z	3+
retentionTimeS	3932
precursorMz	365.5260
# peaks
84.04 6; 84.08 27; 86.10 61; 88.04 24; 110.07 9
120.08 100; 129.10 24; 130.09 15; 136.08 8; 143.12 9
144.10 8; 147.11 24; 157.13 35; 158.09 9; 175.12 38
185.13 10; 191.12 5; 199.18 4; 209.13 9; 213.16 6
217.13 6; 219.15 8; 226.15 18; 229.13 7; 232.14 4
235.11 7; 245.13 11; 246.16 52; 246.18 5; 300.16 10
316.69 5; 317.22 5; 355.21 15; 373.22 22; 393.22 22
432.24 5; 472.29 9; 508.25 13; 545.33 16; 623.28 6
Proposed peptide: KPFVDDFAR
Confidence: 0.99
PTMs: none
Monoisotopic mass: 1093.5556 Da
Matched intensity: 57%
Protein: Spectrin beta chain (sma-1, G5EFW3)
Position in protein: 3523-3531
Order not fixed by the main ion series: K1-P2
Peak labels: Imm-K-NH3 at 84.08 | Imm-D at 88.04 | Imm-F at 120.08 | y1-NH3+ at 158.09 | y1+ at 175.12 | b2-NH3+ at 209.13 | PF-CO internal at 217.13 | b2+ at 226.15 | y2-NH3+ at 229.13 | PF internal at 245.13 | y2+ at 246.16 | b3-H2O+ at 355.21 | b3+ at 373.22 | y3+ at 393.22 | b4+ at 472.29 | y4+ at 508.25 | y5+ at 623.28

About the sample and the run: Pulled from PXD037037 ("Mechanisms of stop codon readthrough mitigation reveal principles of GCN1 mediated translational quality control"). The study's record names Caenorhabditis elegans and Homo sapiens. Enzyme: trypsin. Measured on Q Exactive HF (HCD).